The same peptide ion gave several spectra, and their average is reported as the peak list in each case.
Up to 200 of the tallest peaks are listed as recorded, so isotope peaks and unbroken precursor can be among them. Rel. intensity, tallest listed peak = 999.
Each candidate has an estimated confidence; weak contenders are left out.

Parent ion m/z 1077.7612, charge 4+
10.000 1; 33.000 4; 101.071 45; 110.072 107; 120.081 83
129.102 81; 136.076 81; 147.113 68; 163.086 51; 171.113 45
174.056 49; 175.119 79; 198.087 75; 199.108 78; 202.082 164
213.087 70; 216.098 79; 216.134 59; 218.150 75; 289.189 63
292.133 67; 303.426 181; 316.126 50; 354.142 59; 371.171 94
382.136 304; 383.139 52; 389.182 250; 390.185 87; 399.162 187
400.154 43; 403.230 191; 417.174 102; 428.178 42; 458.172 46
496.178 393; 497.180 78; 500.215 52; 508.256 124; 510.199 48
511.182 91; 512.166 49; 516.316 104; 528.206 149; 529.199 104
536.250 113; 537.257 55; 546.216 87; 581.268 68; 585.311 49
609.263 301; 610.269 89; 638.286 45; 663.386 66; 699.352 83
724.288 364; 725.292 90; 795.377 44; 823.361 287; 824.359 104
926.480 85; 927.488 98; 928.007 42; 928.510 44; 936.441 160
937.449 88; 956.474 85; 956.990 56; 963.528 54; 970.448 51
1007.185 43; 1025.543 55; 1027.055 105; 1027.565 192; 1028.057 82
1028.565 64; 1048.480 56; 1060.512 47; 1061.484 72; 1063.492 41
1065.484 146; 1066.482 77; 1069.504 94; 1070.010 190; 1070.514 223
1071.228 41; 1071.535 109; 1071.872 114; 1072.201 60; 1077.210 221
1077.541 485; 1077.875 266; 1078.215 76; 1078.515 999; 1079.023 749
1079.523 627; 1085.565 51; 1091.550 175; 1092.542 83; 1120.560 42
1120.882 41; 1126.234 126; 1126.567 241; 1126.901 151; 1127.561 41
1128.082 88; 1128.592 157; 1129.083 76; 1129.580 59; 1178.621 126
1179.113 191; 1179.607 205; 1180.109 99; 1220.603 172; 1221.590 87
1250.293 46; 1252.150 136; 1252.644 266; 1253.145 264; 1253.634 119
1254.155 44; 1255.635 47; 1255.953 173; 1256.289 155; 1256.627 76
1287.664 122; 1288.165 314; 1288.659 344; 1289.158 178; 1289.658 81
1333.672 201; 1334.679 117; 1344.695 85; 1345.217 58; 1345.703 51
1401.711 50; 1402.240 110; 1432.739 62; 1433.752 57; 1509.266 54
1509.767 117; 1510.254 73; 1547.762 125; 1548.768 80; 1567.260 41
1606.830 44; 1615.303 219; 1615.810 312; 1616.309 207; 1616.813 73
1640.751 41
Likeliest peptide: SNN(deam)TEPTWFPDSQN(deam)LAFTSDQAGRPQVYKVN(deam)INGGAPQR
Confidence in the match: 40%
Alternative assignments: SN(deam)N(deam)TEPTWFPDSQN(deam)LAFTSDQAGRPQVYKVNINGGAPQR 20%; SNN(deam)TEPTWFPDSQN(deam)LAFTSDQAGRPQVYKVNIN(deam)GGAPQR 10%
Too few site-determining ions to place the modification firmly.
Fragment annotation under the best match: y24++ isotope (1288.659); y24++ (1288.165); y23++ (1252.644); y23++ isotope (1253.145); y19++ (1027.565); y24++ 2nd isotope (1289.158); b2 (202.082); y21++ (1128.592); y23++ 2nd isotope (1253.634); y28++ (1509.767); y26++ (1402.240); b5-H2O (529.199); y9 (927.488); y25++ (1344.695); F immonium (120.081); y7 (699.352); y19++ isotope (1028.057); y24++ 3rd isotope (1289.658); Y immonium (136.076); y1 (175.119); y21++ isotope (1129.083); y28++ isotope (1510.254); y19++ 2nd isotope (1028.565); y21++ 2nd isotope (1129.580); y25++ isotope (1345.217); y18++ (963.528); y25++ 2nd isotope (1345.703); y6 (585.311); Q immonium (101.071); y17++ isotope (928.510); y30-H2O++ (1606.830); y23++ 3rd isotope (1254.155); b4-H2O (400.154); internal PDSQ (428.178); y17++ (928.007); y29++ (1567.260)

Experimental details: The sample analysed here came from Escherichia coli. Peptide fragmentation: HCD.